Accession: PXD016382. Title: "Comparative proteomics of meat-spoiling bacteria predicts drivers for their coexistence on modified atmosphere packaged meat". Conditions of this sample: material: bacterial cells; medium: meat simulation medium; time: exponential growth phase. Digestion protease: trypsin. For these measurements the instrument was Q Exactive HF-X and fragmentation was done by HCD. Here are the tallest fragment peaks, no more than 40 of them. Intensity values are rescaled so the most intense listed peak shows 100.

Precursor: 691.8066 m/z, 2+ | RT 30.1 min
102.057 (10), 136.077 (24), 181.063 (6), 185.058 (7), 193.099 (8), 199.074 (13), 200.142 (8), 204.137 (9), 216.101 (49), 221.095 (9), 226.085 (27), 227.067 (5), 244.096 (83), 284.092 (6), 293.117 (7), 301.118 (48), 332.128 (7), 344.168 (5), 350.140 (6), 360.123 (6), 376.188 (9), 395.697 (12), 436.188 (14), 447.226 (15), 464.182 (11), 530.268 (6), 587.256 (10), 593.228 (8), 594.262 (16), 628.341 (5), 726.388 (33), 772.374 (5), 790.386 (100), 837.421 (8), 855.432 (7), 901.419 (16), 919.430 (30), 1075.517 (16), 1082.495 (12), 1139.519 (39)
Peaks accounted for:
m/z 204.137: y2 +GK
m/z 376.188: y4 +GD
m/z 447.226: y5 +A
m/z 594.262: y6 +M(ox)
m/z 790.386: y8 +PV
m/z 395.697: y8++
m/z 919.430: y9 +E
m/z 1082.495: y10 +Y
m/z 1139.519: y11 +G
m/z 244.096: b2 +NE
m/z 301.118: b3 +G
m/z 464.182: b4 +Y
m/z 593.228: b5 +E
m/z 530.268: y6-CH4SO
m/z 726.388: y8-CH4SO
m/z 772.374: y8-H2O
m/z 855.432: y9-CH4SO
m/z 901.419: y9-H2O
m/z 1075.517: y11-CH4SO
m/z 226.085: b2-H2O
m/z 227.067: b2-NH3
m/z 284.092: b3-NH3
m/z 216.101: a2
m/z 436.188: a4
m/z 193.099: int(GY-CO)
m/z 221.095: int(GY)
m/z 293.117: int(YE)
m/z 332.128: int(EGY-H2O)
m/z 344.168: int(PVM(ox))
m/z 350.140: int(EGY)
m/z 587.256: int(PVM(ox)AGD)
m/z 102.057: immonium E
m/z 136.077: immonium Y
Top hit: NEGYEPVM(ox)AGDGK, probability 0.99
Modified residues: oxidation on M8
Calculated mass: 1381.5820 Da
Error: +12.0 ppm
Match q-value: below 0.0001
Observed mass: 1381.599 Da
Order not fixed by the main ion series: N1-E2, P6-V7, G10-D11, G12-K13